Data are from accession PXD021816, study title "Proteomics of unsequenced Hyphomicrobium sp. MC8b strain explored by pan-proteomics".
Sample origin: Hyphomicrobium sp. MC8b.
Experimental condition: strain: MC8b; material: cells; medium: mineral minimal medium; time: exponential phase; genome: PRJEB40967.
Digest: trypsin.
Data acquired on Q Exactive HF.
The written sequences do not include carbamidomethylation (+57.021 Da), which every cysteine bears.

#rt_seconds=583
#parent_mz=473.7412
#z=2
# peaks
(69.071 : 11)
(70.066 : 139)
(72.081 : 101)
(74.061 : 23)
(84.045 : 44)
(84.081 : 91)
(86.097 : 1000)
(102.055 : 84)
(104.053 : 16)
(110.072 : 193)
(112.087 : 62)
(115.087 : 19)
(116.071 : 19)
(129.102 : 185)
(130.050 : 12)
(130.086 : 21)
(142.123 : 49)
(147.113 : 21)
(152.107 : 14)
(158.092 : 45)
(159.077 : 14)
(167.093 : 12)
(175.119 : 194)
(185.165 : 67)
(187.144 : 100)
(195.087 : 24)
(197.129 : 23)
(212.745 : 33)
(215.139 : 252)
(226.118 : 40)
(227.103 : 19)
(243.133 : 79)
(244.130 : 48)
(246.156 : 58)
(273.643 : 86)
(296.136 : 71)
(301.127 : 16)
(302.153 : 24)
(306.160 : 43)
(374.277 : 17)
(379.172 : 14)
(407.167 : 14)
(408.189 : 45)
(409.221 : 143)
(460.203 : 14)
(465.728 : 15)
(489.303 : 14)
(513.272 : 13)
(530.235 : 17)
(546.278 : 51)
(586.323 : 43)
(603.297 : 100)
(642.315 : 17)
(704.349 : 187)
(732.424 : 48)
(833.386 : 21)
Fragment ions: 175.119: y1; 246.156: y2; 409.221: y3; 546.278: y4; 273.643: y4^2+; 603.297: y5; 302.153: y5^2+; 704.349: y6; 833.386: y7; 243.133: b2; 158.092: y1-NH3; 408.189: y7-H2O^2+; 215.139: a2; 159.077: internal-TG; 167.093: internal-GH-CO; 195.087: internal-GH; 296.136: internal-TGH; 301.127: internal-HY; 74.061: T immonium; 84.045: E-H2O immonium; 86.097: L/I immonium; 102.055: E immonium; 110.072: H immonium; 112.087: R-NH3 immonium
Leading candidate: LETGHYAR
Confidence in the match: confident, 99%
Modifications: none; Explained intensity: 69%; Backbone bonds with an ion: 7 of 7; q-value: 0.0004; Measured neutral mass: 945.468 Da; Residues the ladder does not order: none